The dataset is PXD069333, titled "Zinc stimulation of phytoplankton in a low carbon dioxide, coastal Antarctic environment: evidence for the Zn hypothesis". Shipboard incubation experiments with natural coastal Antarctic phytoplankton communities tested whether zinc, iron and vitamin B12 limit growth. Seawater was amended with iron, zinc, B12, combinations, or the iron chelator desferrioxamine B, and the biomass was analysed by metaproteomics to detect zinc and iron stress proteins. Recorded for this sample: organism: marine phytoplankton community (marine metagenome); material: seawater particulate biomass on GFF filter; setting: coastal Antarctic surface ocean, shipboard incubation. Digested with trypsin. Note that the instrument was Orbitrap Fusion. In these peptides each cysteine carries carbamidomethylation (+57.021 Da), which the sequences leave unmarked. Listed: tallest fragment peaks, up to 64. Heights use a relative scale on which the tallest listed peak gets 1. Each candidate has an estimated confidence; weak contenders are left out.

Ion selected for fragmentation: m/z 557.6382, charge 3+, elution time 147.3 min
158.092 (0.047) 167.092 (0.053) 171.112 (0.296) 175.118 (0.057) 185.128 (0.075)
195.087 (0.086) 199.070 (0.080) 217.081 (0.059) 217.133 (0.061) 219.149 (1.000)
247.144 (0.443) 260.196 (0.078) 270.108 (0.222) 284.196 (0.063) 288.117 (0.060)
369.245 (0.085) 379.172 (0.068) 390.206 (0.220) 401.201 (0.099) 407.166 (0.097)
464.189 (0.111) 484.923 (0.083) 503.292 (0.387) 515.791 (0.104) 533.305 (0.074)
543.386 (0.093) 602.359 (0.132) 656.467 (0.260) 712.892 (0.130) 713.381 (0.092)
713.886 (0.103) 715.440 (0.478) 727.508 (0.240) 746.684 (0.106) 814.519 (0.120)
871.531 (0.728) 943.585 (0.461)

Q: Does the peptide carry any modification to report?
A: No, nothing to report.

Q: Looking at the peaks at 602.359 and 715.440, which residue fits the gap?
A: A difference of 113.081 is observed; it matches leucine or isoleucine (L/I), residue mass 113.084.

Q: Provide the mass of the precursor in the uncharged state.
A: In daltons, 1669.893, from (m/z − 1.00728) × 3.

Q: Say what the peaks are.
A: 219.149 [a_2]; 871.531 [y_9]; 715.440 [y_7]; 247.144 [b_2]; 503.292 [y_5]; 270.108 [int(PDG)]; 390.206 [y_4]; 602.359 [y_6]; 712.892 [y_14^2]; 814.519 [y_8]; 464.189 [int(PDGHG)]; 407.166 [int(PDGH)]; 195.087 [int(GH)]; 185.128 [int(LA)]; 533.305 [y_11^2]; 284.196 [int(VLA)]; 175.118 [y_1]; 167.092 [int(GH-CO)]; 158.092 [y_1-NH3]

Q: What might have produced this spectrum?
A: FVFPDGHGVIVLASGR
Probability correct: 0.99

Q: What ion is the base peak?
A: Peak at m/z 219.149, assigned a_2: the first 2 residues (FV), charge 1+, minus CO.

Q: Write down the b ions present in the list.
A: b2.

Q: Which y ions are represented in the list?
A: y1, y4, y5, y6, y7, y8, y9, y11 and y14.